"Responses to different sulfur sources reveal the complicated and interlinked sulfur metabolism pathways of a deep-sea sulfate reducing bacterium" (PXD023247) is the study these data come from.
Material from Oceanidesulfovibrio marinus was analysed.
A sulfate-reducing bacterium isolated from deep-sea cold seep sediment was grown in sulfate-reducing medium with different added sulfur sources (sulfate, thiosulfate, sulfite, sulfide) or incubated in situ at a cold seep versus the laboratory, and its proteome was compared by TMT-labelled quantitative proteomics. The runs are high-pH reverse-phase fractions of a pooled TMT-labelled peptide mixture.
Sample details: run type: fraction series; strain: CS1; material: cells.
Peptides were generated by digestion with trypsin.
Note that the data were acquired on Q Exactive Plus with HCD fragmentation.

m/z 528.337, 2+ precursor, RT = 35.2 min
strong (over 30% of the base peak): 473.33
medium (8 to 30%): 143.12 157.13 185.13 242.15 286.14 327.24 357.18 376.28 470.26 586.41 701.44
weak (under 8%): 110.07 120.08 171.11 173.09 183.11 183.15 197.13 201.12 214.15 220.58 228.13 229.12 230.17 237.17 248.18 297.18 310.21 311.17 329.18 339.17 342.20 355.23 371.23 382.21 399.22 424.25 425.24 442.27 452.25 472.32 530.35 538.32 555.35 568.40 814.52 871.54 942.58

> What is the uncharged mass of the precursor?
That works out to 1054.659 Da: (m/z − 1.00728) × 2.

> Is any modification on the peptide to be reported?
Yes, a TMT 6/10/11-plex tag on K8.

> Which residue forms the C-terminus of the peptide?
Residue: lysine (K).

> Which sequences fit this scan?
IAGIDLPK[+229.1629]
Probability correct: 0.99

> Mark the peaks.
376.28: y1
473.33: y2
586.41: y3
701.44: y4
814.52: y5
871.54: y6
942.58: y7
185.13: b2
242.15: b3
355.23: b4
470.26: b5
568.40: y3-H2O
452.25: b5-H2O
157.13: a2
214.15: a3
327.24: a4
442.27: a5
143.12: internal GI-CO
171.11: internal GI
201.12: internal ID-CO
229.12: internal ID
286.14: internal GID
342.20: internal IDL
357.18: internal AGID
399.22: internal GIDL
230.17: cleaved tag

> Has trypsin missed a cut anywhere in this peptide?
The peptide contains none.

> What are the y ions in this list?
y1, y2, y3, y4, y5, y6 and y7.

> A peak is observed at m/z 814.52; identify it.
m/z: 814.52 | Ion: y5 | Description: the last 5 residues (IDLPK), charge 1+